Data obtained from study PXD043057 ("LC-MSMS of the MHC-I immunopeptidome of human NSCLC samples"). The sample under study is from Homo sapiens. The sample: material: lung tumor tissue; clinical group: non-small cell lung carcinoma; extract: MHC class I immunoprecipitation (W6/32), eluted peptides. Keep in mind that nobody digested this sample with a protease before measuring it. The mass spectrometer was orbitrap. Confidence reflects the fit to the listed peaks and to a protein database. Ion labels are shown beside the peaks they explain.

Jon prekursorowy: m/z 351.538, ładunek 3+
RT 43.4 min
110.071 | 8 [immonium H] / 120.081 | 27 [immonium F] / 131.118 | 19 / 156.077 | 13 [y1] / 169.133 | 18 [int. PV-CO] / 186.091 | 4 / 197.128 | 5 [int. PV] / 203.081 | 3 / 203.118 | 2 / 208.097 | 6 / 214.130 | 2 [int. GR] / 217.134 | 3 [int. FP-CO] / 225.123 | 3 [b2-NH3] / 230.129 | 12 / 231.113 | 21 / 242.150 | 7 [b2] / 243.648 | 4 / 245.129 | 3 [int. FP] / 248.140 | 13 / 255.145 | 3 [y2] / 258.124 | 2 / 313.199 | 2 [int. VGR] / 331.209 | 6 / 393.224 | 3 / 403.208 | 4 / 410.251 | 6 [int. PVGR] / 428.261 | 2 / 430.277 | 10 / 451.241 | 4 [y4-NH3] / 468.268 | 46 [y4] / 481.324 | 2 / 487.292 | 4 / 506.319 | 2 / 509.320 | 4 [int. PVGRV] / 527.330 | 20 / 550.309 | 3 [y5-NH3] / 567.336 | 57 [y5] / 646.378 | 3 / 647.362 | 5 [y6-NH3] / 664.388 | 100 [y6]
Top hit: LQFPVGRVH, 99%
PTMs: none; Monoisotopic mass: 1051.5927 Da; Explained intensity: 69%; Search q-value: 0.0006; Observed mass: 1051.592 Da